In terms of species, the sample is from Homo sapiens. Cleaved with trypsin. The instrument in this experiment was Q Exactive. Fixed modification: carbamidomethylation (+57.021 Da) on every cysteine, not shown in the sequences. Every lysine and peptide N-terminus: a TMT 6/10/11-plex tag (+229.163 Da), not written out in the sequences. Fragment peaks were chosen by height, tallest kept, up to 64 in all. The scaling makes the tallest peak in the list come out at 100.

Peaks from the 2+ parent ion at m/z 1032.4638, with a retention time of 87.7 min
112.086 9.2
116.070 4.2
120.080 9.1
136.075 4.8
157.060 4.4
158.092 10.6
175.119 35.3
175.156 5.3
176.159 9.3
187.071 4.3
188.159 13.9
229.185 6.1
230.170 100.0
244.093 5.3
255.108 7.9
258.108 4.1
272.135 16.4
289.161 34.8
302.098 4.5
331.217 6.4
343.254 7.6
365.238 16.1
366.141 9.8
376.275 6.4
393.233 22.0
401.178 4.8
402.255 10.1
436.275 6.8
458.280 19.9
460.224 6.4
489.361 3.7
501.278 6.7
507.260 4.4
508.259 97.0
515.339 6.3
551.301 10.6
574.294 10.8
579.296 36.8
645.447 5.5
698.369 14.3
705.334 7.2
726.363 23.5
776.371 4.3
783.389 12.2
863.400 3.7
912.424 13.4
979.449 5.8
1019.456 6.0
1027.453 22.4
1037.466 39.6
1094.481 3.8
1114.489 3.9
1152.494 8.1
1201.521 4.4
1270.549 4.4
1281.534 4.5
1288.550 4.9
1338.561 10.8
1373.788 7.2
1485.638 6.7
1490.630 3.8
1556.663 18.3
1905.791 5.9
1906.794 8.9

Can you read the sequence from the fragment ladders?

The precursor sits at m/z 1032.4638 with charge 2+, so the neutral mass is 2062.913 Da.

In the y series, reading runs from the C-terminus and begins at water plus a proton (19.018):
y1 175.119: +156.101 = R
y2 289.161: +114.042 = N
y ion 574.294: +285.133 = a gap, perhaps E + R, or V + W
y ion 705.334: +131.040 = M
y ion 776.371: +71.037 = A
y ion 863.400: +87.029 = S
y ion 1037.466: +174.066 = a gap consistent with S + S
y ion 1152.494: +115.028 = D
y ion 1281.534: +129.040 = E
y ion 1338.561: +57.027 = G
y ion 1556.663: +218.102 = a gap, perhaps A + F
Whole peptide (MH+) minus the last y ion: 507.26 = a gap, perhaps D + Y, or F + M, or M + M(+15.99), after taking off the terminal +229.16

In the b series, reading runs from the N-terminus and begins at a proton (1.007):
b1 393.233: +392.226 = Y with the terminal +229.16
b2 508.259: +115.026 = D
b3 579.296: +71.037 = A
b4 726.363: +147.067 = F
b5 783.389: +57.026 = G
b6 912.424: +129.035 = E
b7 1027.453: +115.029 = D
b8 1114.489: +87.036 = S
b9 1201.521: +87.032 = S
b10 1288.550: +87.029 = S
b12 1490.630: +202.080 = a gap, perhaps A + M, or T + T

Combined: YDAFGEDSSSAM[285.133]NR. These steps give only the mass of each gap.

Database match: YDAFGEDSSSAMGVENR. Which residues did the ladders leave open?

The gap of 285.133 is GVE, calculated 285.132.
Its calculated mass is 2062.910 Da, and the precursor gives 2062.913.

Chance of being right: 99%
Annotated peaks: 112.086 [imm(R-NH3)]; 120.080 [imm(F)]; 136.075 [imm(Y)]; 158.092 [y1-NH3]; 175.119 [y1]; 187.071 [int. DA]; 230.170 [whole tag]; 244.093 [int. EN]; 272.135 [y2-NH3]; 289.161 [y2]; 302.098 [int. GED]; 365.238 [a1]; 393.233 [b1]; 401.178 [y3-NH3]; 508.259 [b2]; 551.301 [a3]; 574.294 [y5]; 579.296 [b3]; 698.369 [a4]; 705.334 [y6]; 726.363 [b4]; 776.371 [y7]; 783.389 [b5]; 863.400 [y8]; 912.424 [b6]; 1019.456 [y10-H2O]; 1027.453 [b7]; 1037.466 [y10]; 1114.489 [b8]; 1152.494 [y11]; 1201.521 [b9]; 1270.549 [b10-H2O]; 1281.534 [y12]; 1288.550 [b10]; 1338.561 [y13]; 1490.630 [b12]; 1556.663 [y15]